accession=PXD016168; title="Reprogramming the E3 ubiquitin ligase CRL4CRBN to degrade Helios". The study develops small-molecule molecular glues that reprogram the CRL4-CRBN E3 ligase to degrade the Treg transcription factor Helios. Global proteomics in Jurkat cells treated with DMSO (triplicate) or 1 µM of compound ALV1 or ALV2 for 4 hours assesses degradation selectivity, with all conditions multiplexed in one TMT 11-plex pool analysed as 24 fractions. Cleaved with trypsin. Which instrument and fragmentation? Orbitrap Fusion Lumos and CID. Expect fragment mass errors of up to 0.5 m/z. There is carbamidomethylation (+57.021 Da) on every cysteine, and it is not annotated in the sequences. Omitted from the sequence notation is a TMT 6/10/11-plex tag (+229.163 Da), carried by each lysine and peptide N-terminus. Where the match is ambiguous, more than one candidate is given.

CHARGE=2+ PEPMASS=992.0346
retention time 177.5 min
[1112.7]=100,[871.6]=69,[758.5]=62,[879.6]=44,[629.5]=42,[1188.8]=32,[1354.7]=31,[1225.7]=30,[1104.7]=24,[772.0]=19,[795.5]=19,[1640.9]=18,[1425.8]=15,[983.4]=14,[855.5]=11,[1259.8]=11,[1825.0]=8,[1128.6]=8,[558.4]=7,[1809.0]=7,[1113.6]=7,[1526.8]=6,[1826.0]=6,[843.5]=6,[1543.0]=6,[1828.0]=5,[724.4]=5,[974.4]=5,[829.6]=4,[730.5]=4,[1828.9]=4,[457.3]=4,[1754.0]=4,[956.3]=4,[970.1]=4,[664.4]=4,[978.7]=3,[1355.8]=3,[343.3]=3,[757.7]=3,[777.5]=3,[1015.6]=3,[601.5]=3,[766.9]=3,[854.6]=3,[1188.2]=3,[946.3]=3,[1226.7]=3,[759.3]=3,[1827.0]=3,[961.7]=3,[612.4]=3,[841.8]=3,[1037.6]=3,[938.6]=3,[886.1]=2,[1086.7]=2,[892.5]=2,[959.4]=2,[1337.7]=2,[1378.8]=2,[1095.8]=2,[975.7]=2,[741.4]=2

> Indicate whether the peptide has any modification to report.
No, there is none to report.

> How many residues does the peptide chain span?
15 residues.

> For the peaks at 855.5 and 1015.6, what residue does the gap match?
Here the gap is 160.1, a match for cysteine (C) with carbamidomethylation with its residue mass of 160.0.

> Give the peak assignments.
- y9, 1112.7
- b6, 871.6
- y6 or b5, 758.5
- y5 or b4, 629.5
- y11, 1354.7
- y10 or b9, 1225.7
- y14, 1640.9
- y12, 1425.8
- precursor-H2O^2, 983.4
- y7, 855.5
- b8, 1128.6
- b3, 558.4
- b14, 1809.0
- y9+i, 1113.6
- y13, 1526.8
- a6, 843.5
- a5, 730.5
- b2, 457.3
- y11+i, 1355.8
- b1, 343.3
- y8, 1015.6
- a4, 601.5
- b6-NH3, 854.6

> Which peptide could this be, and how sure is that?
1) LNTAEIPCPEPIMLR - high

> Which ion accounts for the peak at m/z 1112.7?
m/z 1112.7 is due to y9, that is, the last 9 residues (PCPEPIMLR), charge 1+.

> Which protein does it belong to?
Serine/threonine-protein kinase RIO1 (RIOK1, Q9BRS2), residues 257 to 271.

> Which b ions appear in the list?
b1, b2, b3, b6, b8 and b14.

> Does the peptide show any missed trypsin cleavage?
Zero.